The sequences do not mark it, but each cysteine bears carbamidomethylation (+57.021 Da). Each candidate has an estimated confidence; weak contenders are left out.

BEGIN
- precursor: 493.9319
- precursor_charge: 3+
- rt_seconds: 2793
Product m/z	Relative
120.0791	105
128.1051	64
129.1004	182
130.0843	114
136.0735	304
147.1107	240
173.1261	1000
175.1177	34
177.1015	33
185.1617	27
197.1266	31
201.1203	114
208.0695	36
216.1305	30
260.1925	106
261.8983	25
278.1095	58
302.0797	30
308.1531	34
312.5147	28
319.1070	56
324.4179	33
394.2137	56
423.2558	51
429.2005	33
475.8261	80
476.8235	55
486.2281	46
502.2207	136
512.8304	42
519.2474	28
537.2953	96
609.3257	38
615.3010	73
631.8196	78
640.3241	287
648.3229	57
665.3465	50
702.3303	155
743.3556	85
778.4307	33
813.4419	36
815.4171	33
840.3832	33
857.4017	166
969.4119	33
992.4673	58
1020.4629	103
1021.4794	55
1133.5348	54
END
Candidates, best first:
* SITREDLQNYIK (confident, 99%)
PTMs: none; Elemental formula: C64H106N18O22; Intensity explained: 66%; Order not fixed by the main ion series: S1-I2, T3-D6
Matched peaks:
173.1261  a2
136.0735  imm(Y)
640.3241  y10++
147.1107  y1
129.1004  y1-H2O
702.3303  b6
502.2207  int(TRED)
201.1203  b2
130.0843  y1-NH3
260.1925  y2
537.2953  y4
631.8196  y10-NH3++
278.1095  int(NY)
648.3229  y5-NH3
423.2558  y3
665.3465  y5
815.4171  b7
778.4307  y6
519.2474  int(LQNY)

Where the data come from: Sample source (organism): Arabidopsis thaliana. The study asks how the Arabidopsis circadian clock keeps a period near 24 h across ambient temperatures, focusing on the clock proteins TOC1 and PRR5 and their temperature-dependent degradation by the E3 ligase LKP2. These proteomics runs compare plants at 12 °C and 28 °C. Digestion enzyme: trypsin. Instrument: Orbitrap Exploris 480; fragmentation: HCD.